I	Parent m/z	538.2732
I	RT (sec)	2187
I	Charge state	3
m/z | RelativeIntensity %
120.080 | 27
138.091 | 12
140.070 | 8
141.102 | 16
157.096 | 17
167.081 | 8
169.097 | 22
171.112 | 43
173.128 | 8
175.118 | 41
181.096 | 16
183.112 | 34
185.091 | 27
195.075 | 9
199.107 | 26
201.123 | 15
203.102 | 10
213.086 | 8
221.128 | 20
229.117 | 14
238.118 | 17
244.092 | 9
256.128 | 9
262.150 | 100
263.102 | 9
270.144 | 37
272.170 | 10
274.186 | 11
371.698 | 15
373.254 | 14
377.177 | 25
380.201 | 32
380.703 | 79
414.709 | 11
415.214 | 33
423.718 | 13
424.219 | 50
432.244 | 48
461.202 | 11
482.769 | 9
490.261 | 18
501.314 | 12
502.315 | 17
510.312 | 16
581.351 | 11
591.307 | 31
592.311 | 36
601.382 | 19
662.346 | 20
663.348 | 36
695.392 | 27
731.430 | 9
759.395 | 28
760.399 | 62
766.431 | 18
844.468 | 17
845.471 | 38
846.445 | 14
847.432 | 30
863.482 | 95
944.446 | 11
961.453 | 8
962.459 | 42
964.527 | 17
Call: PTFDSTTPANAHVVR
ID confidence: 99%
Lower-ranked matches: none close
Chemical formula: C70H109N21O23
Theoretical neutral mass: 1611.8005 Da
Precursor mass error: -1.7 ppm
Cleavages seen: 11 of 14
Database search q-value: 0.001
Protein's organism: Nitrososphaera viennensis
Neutral mass: 1611.798 Da
Residues whose order the peaks leave open: P1-T2, F3-D4, S5-T6
Assignments: 175.118 = y1; 274.186 = y2; 373.254 = y3; 510.312 = y4; 581.351 = y5; 695.392 = y6; 766.431 = y7; 863.482 = y8; 432.244 = y8^2+; 964.527 = y9; 482.769 = y9^2+; 199.107 = b2; 461.202 = b4; 181.096 = b2-H2O; 171.112 = a2; 270.144 = internal-TPA; 120.080 = imm. F

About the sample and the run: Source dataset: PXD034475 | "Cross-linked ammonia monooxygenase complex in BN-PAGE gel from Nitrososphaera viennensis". Taxonomy: Nitrososphaera viennensis EN76. Proteolysis was carried out with trypsin. Fragmentation was carried out by HCD, with Q Exactive HF as the instrument.